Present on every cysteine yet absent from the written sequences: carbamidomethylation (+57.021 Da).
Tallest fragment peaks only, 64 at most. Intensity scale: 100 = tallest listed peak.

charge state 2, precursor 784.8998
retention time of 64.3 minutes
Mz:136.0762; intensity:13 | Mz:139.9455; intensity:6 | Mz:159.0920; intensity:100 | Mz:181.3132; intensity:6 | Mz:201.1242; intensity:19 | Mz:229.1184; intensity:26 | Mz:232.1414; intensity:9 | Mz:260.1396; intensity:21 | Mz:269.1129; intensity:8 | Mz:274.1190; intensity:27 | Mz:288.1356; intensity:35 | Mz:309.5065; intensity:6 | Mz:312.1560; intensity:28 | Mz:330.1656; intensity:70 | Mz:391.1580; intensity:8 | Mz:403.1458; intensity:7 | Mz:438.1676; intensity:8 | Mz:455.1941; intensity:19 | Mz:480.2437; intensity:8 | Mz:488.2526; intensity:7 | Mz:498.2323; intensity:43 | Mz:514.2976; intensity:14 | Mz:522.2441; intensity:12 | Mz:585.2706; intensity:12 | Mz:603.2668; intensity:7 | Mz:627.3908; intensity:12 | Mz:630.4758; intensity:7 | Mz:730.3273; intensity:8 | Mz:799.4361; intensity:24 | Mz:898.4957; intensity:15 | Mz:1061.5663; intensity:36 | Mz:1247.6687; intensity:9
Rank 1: YSASVYVGDIPELR
Match confidence: 90%
PTMs: none; Theoretical neutral mass: 1567.7882 Da; Precursor error: -2.0 ppm; Share of listed intensity explained: 21%; Cleavages seen: 6 of 13; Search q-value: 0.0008; Protein match: xanthine dehydrogenase (AO090003001099, Q2UJS1); Order not shown by the fragments: Y1-A3, S4-V5, G8-D9, P11-R14
Annotation: y4+ 514.2976, y5+ 627.3908, y7+ 799.4361, y8+ 898.4957, y9+ 1061.5663, y11+ 1247.6687, b4-H2O+ 391.1580, imm(Y) 136.0762

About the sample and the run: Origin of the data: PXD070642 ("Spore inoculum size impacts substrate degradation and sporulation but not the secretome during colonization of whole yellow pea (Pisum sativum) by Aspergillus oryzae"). The study's record names Lathyrus oleraceus and Aspergillus oryzae RIB40. The study asks how spore inoculum size affects solid-state fermentation of whole yellow pea by Aspergillus oryzae, grown for 7 days. Aqueous extracts of colonized peas from different inoculum sizes were compared by secretome proteomics, alongside enzyme assays, colonization, biomass loss and sporulation. Experimental condition: material: aqueous extract of colonized pea; time: 7 days; medium: whole yellow pea (solid-state fermentation). The peptides result from digestion with trypsin. Acquisition instrument: Orbitrap Exploris 480.